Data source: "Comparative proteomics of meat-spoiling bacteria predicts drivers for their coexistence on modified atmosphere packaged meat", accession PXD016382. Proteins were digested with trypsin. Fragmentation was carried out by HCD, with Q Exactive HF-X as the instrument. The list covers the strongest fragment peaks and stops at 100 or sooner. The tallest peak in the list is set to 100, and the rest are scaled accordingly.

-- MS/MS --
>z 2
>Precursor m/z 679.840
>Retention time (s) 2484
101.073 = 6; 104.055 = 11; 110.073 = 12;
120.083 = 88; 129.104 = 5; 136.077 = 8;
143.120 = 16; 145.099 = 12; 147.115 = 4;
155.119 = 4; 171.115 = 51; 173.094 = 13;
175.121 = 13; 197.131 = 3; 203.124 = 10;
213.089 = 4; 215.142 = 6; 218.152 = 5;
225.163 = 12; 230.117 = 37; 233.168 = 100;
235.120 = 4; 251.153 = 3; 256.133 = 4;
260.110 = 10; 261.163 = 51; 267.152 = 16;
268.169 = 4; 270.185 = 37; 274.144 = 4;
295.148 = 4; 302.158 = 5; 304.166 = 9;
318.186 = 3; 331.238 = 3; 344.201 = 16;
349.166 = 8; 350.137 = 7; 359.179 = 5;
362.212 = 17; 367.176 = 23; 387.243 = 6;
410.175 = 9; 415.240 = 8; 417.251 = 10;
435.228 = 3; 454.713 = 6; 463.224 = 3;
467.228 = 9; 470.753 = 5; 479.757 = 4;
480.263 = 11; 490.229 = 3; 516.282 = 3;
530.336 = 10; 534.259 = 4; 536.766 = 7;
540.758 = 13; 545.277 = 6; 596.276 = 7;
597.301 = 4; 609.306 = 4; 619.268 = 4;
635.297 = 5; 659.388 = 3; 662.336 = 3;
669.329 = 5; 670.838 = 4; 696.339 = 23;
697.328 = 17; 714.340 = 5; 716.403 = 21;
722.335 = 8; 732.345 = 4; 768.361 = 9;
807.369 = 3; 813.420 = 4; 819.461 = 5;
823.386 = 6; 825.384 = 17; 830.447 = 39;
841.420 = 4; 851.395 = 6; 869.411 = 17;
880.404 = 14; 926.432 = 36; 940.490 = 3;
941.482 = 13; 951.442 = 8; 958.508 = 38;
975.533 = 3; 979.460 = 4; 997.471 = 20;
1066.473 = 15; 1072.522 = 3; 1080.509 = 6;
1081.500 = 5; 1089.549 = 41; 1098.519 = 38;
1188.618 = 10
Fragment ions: y2 +PN at 230.117 | y3 +H at 367.176 | y4 +I at 480.263 | y5 +E at 609.306 | y6 +S at 696.339 | y7 +E at 825.384 | y8 +T at 926.432 | y9 +A at 997.471 | y10 +T at 1098.519 | b2 +FL at 261.163 | b3 +T at 362.212 | y2-NH3 at 213.089 | y3-H2O at 349.166 | y7-H2O at 807.369 | y8-H2O++ at 454.713 | y9-H2O at 979.460 | y9-H2O++ at 490.229 | y10-H2O at 1080.509 | y10-NH3 at 1081.500 | y10-H2O++ at 540.758 | y11-H2O++ at 597.301 | b3-H2O at 344.201 | b4-H2O at 415.240 | a2 at 233.168 | p-H2O++ at 670.838 | internal TA-CO at 145.099 | internal TA at 173.094 | internal LT-H2O at 197.131 | internal LT at 215.142 | internal HP at 235.120 | internal IH at 251.153 | internal TAT-H2O at 256.133 | internal TAT at 274.144 | internal SEIH at 467.228 | imm H at 110.073 | imm F at 120.083
Candidate peptides: {"FLTATESEIHPN": 0.99}
Elemental formula: C60H91N15O21
Monoisotopic mass: 1357.6514 Da
Cleavages seen: 9 of 11
Precursor neutral mass: 1357.665 Da
Peptide ends: one end was not made by the enzyme
Stretches of unproven order: F1-L2, P11-N12